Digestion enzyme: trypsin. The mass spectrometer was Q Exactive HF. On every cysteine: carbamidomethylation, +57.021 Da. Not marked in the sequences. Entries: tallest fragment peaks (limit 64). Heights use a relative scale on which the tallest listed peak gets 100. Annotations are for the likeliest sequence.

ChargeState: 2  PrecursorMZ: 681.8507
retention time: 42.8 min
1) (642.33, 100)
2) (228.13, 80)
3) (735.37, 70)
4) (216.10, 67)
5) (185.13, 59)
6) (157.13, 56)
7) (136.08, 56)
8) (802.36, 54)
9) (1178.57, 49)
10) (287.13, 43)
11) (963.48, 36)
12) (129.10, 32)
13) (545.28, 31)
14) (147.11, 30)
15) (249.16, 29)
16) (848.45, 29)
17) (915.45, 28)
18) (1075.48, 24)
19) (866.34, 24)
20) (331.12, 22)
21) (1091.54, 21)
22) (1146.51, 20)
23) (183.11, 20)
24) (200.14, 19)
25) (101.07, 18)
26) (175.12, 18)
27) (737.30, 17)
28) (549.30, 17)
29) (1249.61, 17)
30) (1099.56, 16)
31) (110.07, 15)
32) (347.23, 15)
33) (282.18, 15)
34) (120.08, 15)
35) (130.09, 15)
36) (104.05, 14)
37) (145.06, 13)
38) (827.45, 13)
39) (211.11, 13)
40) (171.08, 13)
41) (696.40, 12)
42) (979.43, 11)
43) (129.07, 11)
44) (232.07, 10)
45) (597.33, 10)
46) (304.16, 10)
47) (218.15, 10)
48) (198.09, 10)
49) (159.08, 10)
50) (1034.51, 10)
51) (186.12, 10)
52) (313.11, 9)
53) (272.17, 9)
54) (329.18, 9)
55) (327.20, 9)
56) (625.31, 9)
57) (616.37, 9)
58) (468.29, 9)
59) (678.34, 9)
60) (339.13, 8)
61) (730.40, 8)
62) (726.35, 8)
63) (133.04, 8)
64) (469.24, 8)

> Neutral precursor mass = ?
A neutral mass of 1361.687 Da follows from (m/z − 1.00728) × 2.

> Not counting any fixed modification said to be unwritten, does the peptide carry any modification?
No, nothing to report.

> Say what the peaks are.
147.11: y1
347.23: y3
549.30: y5
678.34: y6
735.37: y7
848.45: y8
963.48: y9
1091.54: y11
1178.57: y12
1249.61: y13
625.31: y13++
185.13: b2
329.18: b4
129.10: y1-H2O
130.09: y1-NH3
157.13: a2
198.09: int. ASG-H2O
216.10: int. ASG
287.13: int. ASGA
331.12: int. SGAD
104.05: M immonium

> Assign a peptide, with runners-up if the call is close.
* IASGADLGEAMTVK	99%

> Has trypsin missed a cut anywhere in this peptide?
None.

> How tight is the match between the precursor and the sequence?
The calculated m/z equals 681.8503; accordingly, the error equals +0.6 ppm.

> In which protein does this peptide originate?
Eukaryotic translation initiation factor 3 subunit C (LOC116296209, A0A6P8I552, Actinia tenebrosa), residues 330 to 343.

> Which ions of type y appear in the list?
y1, y3, y5, y6, y7, y8, y9, y11, y12 and y13.